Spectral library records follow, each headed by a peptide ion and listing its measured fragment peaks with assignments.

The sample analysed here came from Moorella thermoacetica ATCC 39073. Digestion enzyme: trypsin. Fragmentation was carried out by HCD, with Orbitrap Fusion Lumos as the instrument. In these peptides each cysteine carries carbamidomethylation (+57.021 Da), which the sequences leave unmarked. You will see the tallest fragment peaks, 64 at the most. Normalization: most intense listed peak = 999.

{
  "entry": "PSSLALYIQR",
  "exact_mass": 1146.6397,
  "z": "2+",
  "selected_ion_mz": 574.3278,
  "mz": [110.072, 120.081, 129.103, 133.061, 136.076, 147.113, 157.097, 157.134, 167.082, 169.134, 173.129, 175.119, 178.246, 185.092, 186.124, 187.108, 199.181, 201.124, 215.139, 228.135, 236.103, 254.114, 254.150, 272.125, 286.145, 294.182, 303.177, 339.206, 357.215, 367.197, 385.210, 399.234, 407.268, 416.262, 428.259, 438.236, 456.247, 473.281, 476.288, 493.917, 494.253, 579.326, 598.327, 612.382, 618.316, 636.305, 691.852, 692.410, 726.354, 731.373, 740.372, 749.386, 763.447, 836.389, 856.438, 876.530, 877.550, 920.418, 935.462, 949.477, 963.563, 1032.580, 1050.596, 1060.593],
  "y": [68, 98, 117, 66, 189, 115, 291, 55, 121, 77, 80, 254, 243, 253, 50, 95, 181, 67, 50, 61, 49, 387, 63, 221, 90, 146, 82, 63, 124, 96, 72, 57, 48, 170, 68, 59, 107, 53, 77, 191, 60, 448, 64, 52, 68, 54, 48, 689, 125, 47, 176, 56, 999, 56, 56, 341, 59, 55, 47, 55, 952, 76, 988, 70],
  "ion": ["", "", "", "", "imm(Y)", "", "a2", "", "b2-H2O", "", "internal-SL-CO", "y1", "", "b2", "", "", "", "internal-SL", "", "", "", "b3-H2O", "", "b3", "", "", "y2", "", "a4", "b4-H2O", "b4", "y3-NH3", "", "y3", "", "b5-H2O", "b5", "y8-H2O 2+", "", "", "", "y4", "", "", "", "", "", "y5", "", "", "", "", "y6", "", "", "y7", "", "", "", "", "y8", "y9-H2O", "y9", ""]
}
Chance of being right: 99%

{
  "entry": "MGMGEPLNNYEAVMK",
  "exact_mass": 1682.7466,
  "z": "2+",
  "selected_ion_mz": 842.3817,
  "mz": [110.072, 129.102, 130.087, 136.076, 143.118, 147.113, 169.134, 171.113, 175.119, 178.252, 183.150, 187.071, 189.069, 211.144, 226.119, 242.150, 246.092, 254.150, 273.091, 278.152, 318.112, 325.189, 375.133, 396.227, 430.177, 439.233, 448.260, 462.234, 577.310, 585.260, 589.799, 602.302, 701.854, 702.356, 731.337, 737.874, 740.364, 752.878, 758.881, 767.387, 767.885, 773.895, 774.388, 782.382, 782.900, 785.349, 789.384, 789.896, 795.909, 802.379, 804.911, 809.424, 812.373, 819.916, 854.406, 884.410, 901.433, 963.408, 968.454, 1076.502, 1081.547, 1121.557, 1178.588, 1364.668],
  "y": [169, 191, 125, 151, 137, 165, 104, 86, 320, 355, 178, 145, 293, 118, 108, 127, 97, 97, 117, 199, 153, 173, 210, 90, 175, 91, 130, 124, 92, 102, 248, 92, 97, 116, 91, 124, 121, 84, 84, 153, 269, 101, 152, 130, 244, 170, 118, 104, 104, 185, 245, 83, 104, 184, 101, 129, 213, 117, 240, 90, 149, 108, 999, 101],
  "ion": ["", "y1-H2O", "y1-NH3", "imm(Y)", "", "y1", "", "", "", "", "", "", "b2", "", "", "", "internal-GMG", "", "", "y2", "internal-MGE", "internal-PLN", "internal-GMGE", "", "", "internal-PLNN", "y4", "", "y5", "", "y10 2+", "", "", "", "internal-PLNNYE", "", "y6", "", "", "", "", "", "", "", "", "", "", "", "", "", "", "", "", "", "y7", "", "", "", "y8", "", "y9", "", "y10", "y12"]
}
Chance of being right: 99%